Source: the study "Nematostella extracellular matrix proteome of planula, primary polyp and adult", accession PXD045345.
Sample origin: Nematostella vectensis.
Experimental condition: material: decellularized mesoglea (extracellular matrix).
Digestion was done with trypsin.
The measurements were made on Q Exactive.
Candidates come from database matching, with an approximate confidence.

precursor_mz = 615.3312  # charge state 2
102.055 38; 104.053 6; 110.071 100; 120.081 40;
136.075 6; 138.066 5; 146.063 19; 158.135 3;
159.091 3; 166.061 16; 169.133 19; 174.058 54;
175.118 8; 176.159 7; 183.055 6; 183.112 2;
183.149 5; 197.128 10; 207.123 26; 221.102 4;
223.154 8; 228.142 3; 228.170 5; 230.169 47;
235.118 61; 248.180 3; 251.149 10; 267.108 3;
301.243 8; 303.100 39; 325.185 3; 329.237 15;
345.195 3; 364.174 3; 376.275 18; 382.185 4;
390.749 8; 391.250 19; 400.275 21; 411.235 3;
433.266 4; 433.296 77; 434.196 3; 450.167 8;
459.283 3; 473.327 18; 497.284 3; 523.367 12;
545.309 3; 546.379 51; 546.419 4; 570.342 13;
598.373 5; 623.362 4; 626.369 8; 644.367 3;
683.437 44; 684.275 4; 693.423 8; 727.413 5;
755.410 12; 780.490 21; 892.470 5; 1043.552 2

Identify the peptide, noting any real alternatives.
[+42.0106]-MEFPHLGK[+229.1629], probability 0.99

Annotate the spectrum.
{"110.07": "imm(H)", "433.30": "y2", "235.12": "internal-PH", "174.06": "b1", "546.38": "y3", "230.17": "whole tag", "683.44": "y4", "120.08": "imm(F)", "303.10": "b2", "102.06": "imm(E)", "207.12": "internal-PH-CO", "780.49": "y5", "146.06": "a1", "376.28": "y1", "251.15": "internal-HL", "223.15": "internal-HL-CO", "390.75": "y5²⁺", "450.17": "b3", "104.05": "imm(M)", "382.19": "internal-FPH", "684.28": "b5"}